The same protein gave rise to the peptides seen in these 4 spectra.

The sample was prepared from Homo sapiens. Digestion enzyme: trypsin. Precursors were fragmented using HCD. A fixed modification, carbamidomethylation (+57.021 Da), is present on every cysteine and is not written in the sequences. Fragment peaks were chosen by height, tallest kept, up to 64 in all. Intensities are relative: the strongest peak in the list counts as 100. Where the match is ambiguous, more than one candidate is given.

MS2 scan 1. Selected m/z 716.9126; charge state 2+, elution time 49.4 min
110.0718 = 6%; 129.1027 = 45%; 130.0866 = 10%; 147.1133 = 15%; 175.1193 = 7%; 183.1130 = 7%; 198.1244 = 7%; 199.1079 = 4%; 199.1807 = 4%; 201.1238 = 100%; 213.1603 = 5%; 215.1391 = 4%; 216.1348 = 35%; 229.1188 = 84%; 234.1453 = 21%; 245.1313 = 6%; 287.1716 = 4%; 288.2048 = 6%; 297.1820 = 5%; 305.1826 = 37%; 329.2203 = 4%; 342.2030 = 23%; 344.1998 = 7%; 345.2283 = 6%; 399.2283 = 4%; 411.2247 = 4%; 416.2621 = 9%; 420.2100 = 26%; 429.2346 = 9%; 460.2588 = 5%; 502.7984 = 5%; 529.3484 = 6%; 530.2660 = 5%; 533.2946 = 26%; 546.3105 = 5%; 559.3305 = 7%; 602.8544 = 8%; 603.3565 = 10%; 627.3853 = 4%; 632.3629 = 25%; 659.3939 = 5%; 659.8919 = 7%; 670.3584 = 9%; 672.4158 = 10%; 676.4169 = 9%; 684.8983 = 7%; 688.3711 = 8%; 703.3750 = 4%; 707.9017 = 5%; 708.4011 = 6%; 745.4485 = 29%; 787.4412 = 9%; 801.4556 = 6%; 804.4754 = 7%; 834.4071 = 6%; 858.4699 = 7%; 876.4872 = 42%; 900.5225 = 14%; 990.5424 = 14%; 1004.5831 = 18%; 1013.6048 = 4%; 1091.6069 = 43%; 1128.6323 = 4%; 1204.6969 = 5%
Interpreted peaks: 147.11: y1 +K; 234.15: y2 +S; 305.18: y3 +A; 420.21: y4 +D; 533.29: y5 +I; 632.36: y6 +V; 745.45: y7 +L; 876.49: y8 +M; 1004.58: y9 +K; 502.80: y9++; 1091.61: y10 +S; 546.31: y10++; 1204.70: y11 +L; 602.85: y11++; 659.39: y12++ +L; 229.12: b2 +DL; 342.20: b3 +L; 429.23: b4 +S; 688.37: b6 +KM; 801.46: b7 +L; 900.52: b8 +V; 1013.60: b9 +I; 1128.63: b10 +D; 129.10: y1-H2O; 130.09: y1-NH3; 216.13: y2-H2O; 287.17: y3-H2O; 858.47: y8-H2O; 411.22: b4-H2O; 670.36: b6-H2O; 201.12: a2; 707.90: precursor-H2O++; 708.40: precursor-NH3++; 213.16: int. LV; 245.13: int. ML; 329.22: int. LSK; 344.20: int. MLV; 460.26: int. LSKM; 603.36: y11++ iso1; 659.89: y12++ iso1
Peptide: DLLSKMLVIDASK
Reliability: 0.99

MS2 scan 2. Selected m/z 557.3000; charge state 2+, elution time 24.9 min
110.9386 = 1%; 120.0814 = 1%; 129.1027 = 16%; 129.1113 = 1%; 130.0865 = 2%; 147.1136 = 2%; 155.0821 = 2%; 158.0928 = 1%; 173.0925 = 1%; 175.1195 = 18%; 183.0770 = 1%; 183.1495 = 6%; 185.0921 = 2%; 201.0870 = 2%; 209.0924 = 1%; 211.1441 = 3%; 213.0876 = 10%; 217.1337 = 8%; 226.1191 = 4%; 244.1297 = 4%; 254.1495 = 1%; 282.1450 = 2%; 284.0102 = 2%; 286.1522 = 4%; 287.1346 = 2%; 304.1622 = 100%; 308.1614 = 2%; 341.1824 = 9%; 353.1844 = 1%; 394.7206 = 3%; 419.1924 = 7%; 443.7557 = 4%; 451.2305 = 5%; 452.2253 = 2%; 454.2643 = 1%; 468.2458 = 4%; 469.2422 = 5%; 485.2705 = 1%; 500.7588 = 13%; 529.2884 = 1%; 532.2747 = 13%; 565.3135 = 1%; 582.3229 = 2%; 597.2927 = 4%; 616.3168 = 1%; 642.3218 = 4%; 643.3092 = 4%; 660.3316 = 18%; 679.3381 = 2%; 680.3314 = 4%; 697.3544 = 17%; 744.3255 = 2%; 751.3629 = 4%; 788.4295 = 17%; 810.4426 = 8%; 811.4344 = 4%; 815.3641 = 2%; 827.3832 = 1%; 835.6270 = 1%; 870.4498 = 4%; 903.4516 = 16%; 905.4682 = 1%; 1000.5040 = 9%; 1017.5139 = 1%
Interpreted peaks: 175.12: y1 +R; 304.16: y2 +E; 419.19: y3 +D; 532.27: y4 +L; 660.33: y5 +Q; 788.43: y6 +K; 394.72: y6++; 903.45: y7 +D; 452.23: y7++; 1000.50: y8 +P; 500.76: y8++; 211.14: b2 +IP; 454.26: b4 +DK; 582.32: b5 +Q; 810.44: b7 +LD; 158.09: y1-NH3; 286.15: y2-H2O; 287.13: y2-NH3; 642.32: y5-H2O; 643.31: y5-NH3; 308.16: b3-H2O; 183.15: a2; 185.09: int. PD-CO; 213.09: int. PD; 244.13: int. DK; 341.18: int. PDK; 469.24: int. PDKQ; 485.27: int. DKQL; 697.35: int. PDKQLD
Peptide: IPDKQLDER
Reliability: 0.99

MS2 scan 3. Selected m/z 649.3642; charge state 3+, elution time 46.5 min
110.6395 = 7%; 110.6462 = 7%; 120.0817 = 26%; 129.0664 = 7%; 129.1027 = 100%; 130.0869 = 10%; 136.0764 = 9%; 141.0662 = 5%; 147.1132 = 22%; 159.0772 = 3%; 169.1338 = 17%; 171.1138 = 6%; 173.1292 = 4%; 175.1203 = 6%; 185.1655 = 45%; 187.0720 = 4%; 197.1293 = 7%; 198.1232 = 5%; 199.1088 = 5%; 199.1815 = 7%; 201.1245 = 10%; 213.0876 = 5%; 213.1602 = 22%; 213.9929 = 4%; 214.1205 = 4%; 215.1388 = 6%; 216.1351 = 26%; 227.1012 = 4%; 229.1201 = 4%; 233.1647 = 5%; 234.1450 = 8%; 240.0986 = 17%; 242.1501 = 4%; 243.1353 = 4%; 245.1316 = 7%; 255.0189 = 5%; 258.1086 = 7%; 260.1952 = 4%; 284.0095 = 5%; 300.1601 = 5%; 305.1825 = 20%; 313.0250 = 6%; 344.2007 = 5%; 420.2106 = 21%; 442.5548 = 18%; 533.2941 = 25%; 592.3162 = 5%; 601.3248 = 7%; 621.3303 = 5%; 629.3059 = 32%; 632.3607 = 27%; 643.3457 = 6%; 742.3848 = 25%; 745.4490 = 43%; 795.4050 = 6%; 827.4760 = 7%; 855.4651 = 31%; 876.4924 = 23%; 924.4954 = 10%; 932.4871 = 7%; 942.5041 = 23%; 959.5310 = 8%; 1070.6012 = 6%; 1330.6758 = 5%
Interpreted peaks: 147.11: y1 +K; 234.15: y2 +S; 305.18: y3 +A; 420.21: y4 +D; 533.29: y5 +I; 632.36: y6 +V; 745.45: y7 +L; 876.49: y8 +M; 159.08: b2 +AS; 629.31: b6; 742.38: b7 +L; 855.47: b8 +L; 942.50: b9 +S; 1070.60: b10 +K; 601.32: b11++ +M; 129.10: y1-H2O; 130.09: y1-NH3; 216.14: y2-H2O; 141.07: b2-H2O; 924.50: b9-H2O; 592.32: b11-H2O++; 827.48: a8; 173.13: int. LS-CO; 185.17: int. LV-CO; 187.07: int. DA; 201.12: int. LS; 213.16: int. LV; 229.12: int. DL; 245.13: int. ML; 344.20: int. MLV
Peptide: ASQARDLLSKMLVIDASK
Reliability: 0.99

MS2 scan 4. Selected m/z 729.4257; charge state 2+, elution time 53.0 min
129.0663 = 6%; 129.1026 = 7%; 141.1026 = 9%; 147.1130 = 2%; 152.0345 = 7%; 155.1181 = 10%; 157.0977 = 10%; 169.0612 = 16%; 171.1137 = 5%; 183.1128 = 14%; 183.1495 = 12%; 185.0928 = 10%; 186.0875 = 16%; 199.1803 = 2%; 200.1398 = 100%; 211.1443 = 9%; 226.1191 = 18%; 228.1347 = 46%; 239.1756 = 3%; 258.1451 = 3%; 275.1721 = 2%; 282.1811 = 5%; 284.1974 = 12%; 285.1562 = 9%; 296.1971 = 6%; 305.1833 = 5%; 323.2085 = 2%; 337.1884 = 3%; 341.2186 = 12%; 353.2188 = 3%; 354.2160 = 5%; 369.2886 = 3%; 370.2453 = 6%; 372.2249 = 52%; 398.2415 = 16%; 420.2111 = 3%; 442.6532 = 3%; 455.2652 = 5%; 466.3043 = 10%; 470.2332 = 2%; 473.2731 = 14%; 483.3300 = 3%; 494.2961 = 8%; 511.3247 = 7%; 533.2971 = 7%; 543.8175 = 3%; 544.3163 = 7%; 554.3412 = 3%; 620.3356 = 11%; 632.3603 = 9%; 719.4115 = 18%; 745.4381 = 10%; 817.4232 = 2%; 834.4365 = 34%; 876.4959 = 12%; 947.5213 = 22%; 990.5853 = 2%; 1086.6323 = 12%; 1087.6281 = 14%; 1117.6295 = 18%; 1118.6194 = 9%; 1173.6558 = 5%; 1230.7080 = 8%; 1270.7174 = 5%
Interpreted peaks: 147.11: y1 +K; 275.17: y2 +Q; 372.22: y3 +P; 473.27: y4 +T; 620.34: y5 +F; 719.41: y6 +V; 834.44: y7 +N[Deamidated]; 947.52: y8 +L; 1117.63: y10 +GL; 1230.71: y11 +I; 228.13: b2 +NI; 341.22: b3 +I; 398.24: b4 +G; 511.32: b5 +L; 129.10: y1-H2O; 258.15: y2-NH3; 354.22: y3-H2O; 455.27: y4-H2O; 323.21: b3-H2O; 494.30: b5-NH3; 200.14: a2; 370.25: a4; 483.33: a5; 171.11: int. IG; 226.12: int. PQ; 284.20: int. IIG
Peptide: NIIGLLN[Deamidated]VFTPQK
Reliability: 0.99

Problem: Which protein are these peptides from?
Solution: Mitogen-activated protein kinase 8 (MAPK8, P45983).

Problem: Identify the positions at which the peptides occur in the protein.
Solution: NIIGLLNVFTPQK (84-96), ASQARDLLSKMLVIDASK (291-308), DLLSKMLVIDASK (296-308), IPDKQLDER (337-345).

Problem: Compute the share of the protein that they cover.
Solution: 9%, that is 40 of 427 residues.